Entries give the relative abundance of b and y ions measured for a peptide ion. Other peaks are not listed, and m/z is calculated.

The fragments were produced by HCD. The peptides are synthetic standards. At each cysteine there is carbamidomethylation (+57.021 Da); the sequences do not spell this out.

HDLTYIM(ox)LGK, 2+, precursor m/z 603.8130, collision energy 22
147.113  8 [y1], 204.134  18 [y2],
253.093  100 [b2], 317.218  15 [y3],
366.177  26 [b3], 372.190  2 [b6++],
445.707  12 [b7++], 464.254  11 [y4],
467.225  10 [b4], 502.250  2 [b8++],
530.760  5 [b9++], 535.284  1 [y9++],
577.338  9 [y5], 630.288  8 [b5],
740.401  15 [y6], 743.372  11 [b6],
841.449  29 [y7], 954.533  56 [y8],
1003.492  9 [b8], 1060.513  8 [b9],
1069.560  46 [y9]

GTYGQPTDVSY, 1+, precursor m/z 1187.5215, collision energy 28
269.113  3 [y2], 322.140  1 [b3],
379.161  5 [b4], 483.209  2 [y4],
507.220  11 [b5], 604.273  2 [b6],
681.309  100 [y6], 705.320  5 [b7],
809.368  3 [y7], 820.347  6 [b8],
866.389  3 [y8], 919.416  20 [b9],
1006.448  4 [b10], 1029.452  2 [y9]

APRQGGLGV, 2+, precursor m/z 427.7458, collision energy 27
118.086  22 [y1], 169.097  2 [b2],
175.108  74 [y2], 284.154  6 [b6++],
288.192  4 [y3], 325.198  3 [b3],
340.696  7 [b7++], 369.206  13 [b8++],
392.227  21 [y8++], 453.257  3 [b4],
510.278  5 [b5], 567.300  30 [b6],
680.384  100 [b7], 686.394  9 [y7],
737.405  51 [b8], 783.447  7 [y8]

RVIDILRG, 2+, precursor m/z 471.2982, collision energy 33
433.782  20 [b7++], 458.309  87 [y4],
484.288  100 [b4], 573.336  13 [y5],
597.372  40 [b5], 686.420  27 [y6],
710.456  20 [b6], 785.488  20 [y7]

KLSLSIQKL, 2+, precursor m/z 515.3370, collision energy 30
132.102  7 [y1], 242.186  24 [b2],
260.197  62 [y2], 329.218  7 [b3],
388.255  17 [y3], 442.302  12 [b4],
449.790  5 [b8++], 501.340  10 [y4],
529.334  12 [b5], 588.372  21 [y5],
642.419  31 [b6], 701.456  12 [y6],
770.477  67 [b7], 788.488  100 [y7],
898.572  7 [b8], 901.572  43 [y8]

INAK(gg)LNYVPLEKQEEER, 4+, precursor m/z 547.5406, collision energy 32
175.119  3 [y1], 228.134  7 [b2],
299.171  2 [b3], 304.162  6 [y2],
386.531  9 [y9+++], 409.704  3 [y6++],
433.204  3 [y3], 466.253  2 [b7++],
474.225  4 [y7++], 530.767  9 [y8++],
541.309  4 [b4], 562.247  5 [y4],
579.293  100 [y9++], 628.828  6 [y10++],
630.330  1 [y14+++], 654.393  2 [b5],
690.305  12 [y5], 767.381  2 [y12++],
768.436  4 [b6], 818.400  14 [y6],
823.923  2 [y13++], 931.500  9 [b7],
947.443  18 [y7], 1060.527  6 [y8],
1157.580  7 [y9]

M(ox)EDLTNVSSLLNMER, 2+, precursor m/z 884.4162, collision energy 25
175.119  3 [y1], 277.085  11 [b2],
392.112  21 [b3], 505.196  15 [b4],
606.244  15 [b5], 720.287  7 [b6],
819.355  44 [b7], 862.445  22 [y7],
906.387  7 [b8], 949.477  100 [y8],
1048.546  19 [y9], 1162.589  28 [y10],
1263.636  30 [y11], 1376.720  7 [y12],
1491.747  5 [y13]